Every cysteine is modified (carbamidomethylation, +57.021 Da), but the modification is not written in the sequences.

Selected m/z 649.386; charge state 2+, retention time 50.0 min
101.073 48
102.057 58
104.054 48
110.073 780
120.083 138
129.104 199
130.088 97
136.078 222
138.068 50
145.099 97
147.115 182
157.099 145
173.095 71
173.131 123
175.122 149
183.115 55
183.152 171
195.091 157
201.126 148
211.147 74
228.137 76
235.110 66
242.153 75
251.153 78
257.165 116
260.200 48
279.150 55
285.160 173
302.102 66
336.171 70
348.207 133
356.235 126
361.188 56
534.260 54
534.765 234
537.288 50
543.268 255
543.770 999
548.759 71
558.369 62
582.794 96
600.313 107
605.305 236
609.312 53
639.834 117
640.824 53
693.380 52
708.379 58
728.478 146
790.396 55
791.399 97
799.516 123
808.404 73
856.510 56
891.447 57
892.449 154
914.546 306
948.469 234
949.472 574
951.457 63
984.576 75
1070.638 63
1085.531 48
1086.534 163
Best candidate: VGAGVDAGLAQIVK (confidence 99%)
PTMs: none
Intensity explained: 20%
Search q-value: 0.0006
From protein: Probable endonuclease 4 (nfo, A0A2R8A0M5)
Location: 115-128
Species: Carnobacterium divergens
Measured neutral mass: 1296.757 Da
Peptide ends: one end was not made by the enzyme
Annotated peaks: 914.546 y9, 129.104 a2, 147.115 y1, 285.160 b4, 728.478 y7, 157.099 b2, 799.516 y8, 257.165 a4, 130.088 y1-NH3, 228.137 b3, 1070.638 y11, 558.369 y5, 609.312 b8-H2O, 101.073 immonium Q

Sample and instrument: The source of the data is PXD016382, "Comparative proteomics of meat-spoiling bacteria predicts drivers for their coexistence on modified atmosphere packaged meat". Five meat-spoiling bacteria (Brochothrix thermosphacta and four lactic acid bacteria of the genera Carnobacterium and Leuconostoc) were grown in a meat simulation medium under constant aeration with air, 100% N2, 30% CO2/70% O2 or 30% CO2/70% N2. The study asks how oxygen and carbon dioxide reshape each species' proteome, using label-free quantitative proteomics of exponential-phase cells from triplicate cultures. Sample details: material: bacterial cells; medium: meat simulation medium; time: exponential growth phase. Digestion: trypsin. The instrument in this experiment was Q Exactive HF-X; ions were fragmented by HCD.